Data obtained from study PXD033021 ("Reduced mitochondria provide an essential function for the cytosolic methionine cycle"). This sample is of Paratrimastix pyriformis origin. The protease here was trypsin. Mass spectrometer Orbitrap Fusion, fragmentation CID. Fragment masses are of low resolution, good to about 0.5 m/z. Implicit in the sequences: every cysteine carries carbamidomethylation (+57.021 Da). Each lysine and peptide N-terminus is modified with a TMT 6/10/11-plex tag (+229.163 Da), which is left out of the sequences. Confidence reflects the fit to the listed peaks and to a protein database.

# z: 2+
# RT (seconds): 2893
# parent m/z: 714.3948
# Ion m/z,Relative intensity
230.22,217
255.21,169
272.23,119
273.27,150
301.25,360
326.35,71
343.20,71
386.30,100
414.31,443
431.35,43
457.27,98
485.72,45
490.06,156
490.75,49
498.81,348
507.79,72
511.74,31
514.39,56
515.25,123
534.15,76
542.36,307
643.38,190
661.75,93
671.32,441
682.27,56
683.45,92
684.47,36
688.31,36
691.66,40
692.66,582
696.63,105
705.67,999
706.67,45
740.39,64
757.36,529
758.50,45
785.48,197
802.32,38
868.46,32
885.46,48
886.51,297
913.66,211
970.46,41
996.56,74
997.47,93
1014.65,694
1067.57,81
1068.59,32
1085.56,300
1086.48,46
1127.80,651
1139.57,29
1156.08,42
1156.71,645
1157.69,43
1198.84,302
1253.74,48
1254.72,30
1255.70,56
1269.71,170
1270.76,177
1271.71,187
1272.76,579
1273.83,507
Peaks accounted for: 255.21 = y2-NH3; 272.23 = y2; 273.27 = a1; 301.25 = b1; 326.35 = y3-NH3; 343.20 = y3; 386.30 = a2; 414.31 = y4 or b2; 507.79 = y9^2; 514.39 = a3; 515.25 = y5; 542.36 = b3; 643.38 = y6; 671.32 = b4; 705.67 = precursor-H2O^2; 740.39 = y7-NH3; 757.36 = y7; 758.50 = y7 iso1; 785.48 = b5; 868.46 = y8-H2O; 885.46 = a6; 886.51 = y8; 913.66 = b6; 997.47 = y9-NH3 or b7-NH3; 1014.65 = y9 or b7; 1067.57 = b8-H2O; 1085.56 = b8; 1086.48 = b8 iso1; 1127.80 = y10; 1139.57 = b9-NH3; 1156.71 = b9; 1157.69 = b9 iso1; 1253.74 = b10; 1254.72 = b10 iso1
Peptide call: ALQENQTAAPR (prob. 99%)
Modified residues: only the fixed ones; Calculated mass: 1426.7731 Da; Precursor error: +1.3 ppm; Intensity explained: 64%; Protein match: Nuclear cap-binding protein subunit 1 (PAPYR_10227, A0ABQ8U6I2); Protein's organism: Paratrimastix pyriformis; Observed mass: 1426.775 Da